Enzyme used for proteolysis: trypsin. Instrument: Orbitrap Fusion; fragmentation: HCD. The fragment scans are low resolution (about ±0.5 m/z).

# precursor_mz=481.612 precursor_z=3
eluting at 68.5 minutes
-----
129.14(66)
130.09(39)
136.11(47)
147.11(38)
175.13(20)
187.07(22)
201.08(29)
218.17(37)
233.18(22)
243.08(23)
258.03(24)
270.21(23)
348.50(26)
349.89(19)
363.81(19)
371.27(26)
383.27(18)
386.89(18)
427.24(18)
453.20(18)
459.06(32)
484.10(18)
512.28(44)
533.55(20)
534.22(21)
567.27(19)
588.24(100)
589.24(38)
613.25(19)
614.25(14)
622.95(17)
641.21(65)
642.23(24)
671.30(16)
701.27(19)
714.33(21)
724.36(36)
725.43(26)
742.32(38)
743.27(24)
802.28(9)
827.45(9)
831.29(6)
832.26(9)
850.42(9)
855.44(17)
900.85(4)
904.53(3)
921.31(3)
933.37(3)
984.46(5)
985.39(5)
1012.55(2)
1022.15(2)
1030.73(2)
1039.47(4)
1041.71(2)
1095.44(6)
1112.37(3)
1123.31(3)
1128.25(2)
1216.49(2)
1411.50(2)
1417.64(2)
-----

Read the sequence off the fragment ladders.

Charge 3+ and m/z 481.612 put the neutral mass of the precursor at 1441.814 Da.

The y ladder begins at 19.018 (water plus a proton) and is read from the C-terminus:
y1 147.11: +128.09 = K/Q
y2 218.17: +71.06 = A
y4 459.06: +240.89 = a gap that could be K/Q + L/I
y5 588.24: +129.18 = E
y6 701.27: +113.03 = L/I
y7 802.28: +101.01 = T
MH+ minus the last y ion: 640.54 = residues left unassigned

b series, N-terminal end first, starting from the mass of a proton (1.007):
b2 270.21: +269.20 = a gap that could be L/I + R
b3 383.27: +113.06 = L/I
b4 512.28: +129.01 = E
b5 641.21: +128.93 = E
b6 742.32: +101.11 = T
b7 855.44: +113.12 = L/I
b8 984.46: +129.02 = E
b9 1112.37: +127.91 = K/Q
What remains between the final b ion and the whole peptide (MH+, less water)? 312.44 = a gap consistent with R + R

From b 1112.37, y 218.17 and the neutral mass: 113.29 = L/I

Reading, N- to C-terminus: [gap 269.20]LEETLE(K/Q)LA(K/Q) (unresolved stretches are given as masses). L = Leu or Ile.

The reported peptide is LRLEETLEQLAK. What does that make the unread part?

LR weighs 269.185, for the gap of 269.20.
Peptide mass: 1441.814 Da (calculated).

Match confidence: 99%
Annotation: 147.11 (y_1) | 218.17 (y_2) | 459.06 (y_4) | 588.24 (y_5) | 701.27 (y_6) | 802.28 (y_7) | 270.21 (b_2) | 383.27 (b_3) | 512.28 (b_4) | 641.21 (b_5) | 742.32 (b_6) | 855.44 (b_7) | 984.46 (b_8) | 1112.37 (b_9) | 129.14 (y_1-H2O) | 201.08 (y_2-NH3) | 724.36 (b_6-H2O) | 1095.44 (b_9-NH3) | 613.25 (b_10^2+ or a_5) | 589.24 (y_5 isotope) | 642.23 (b_5 isotope) | 743.27 (b_6 isotope)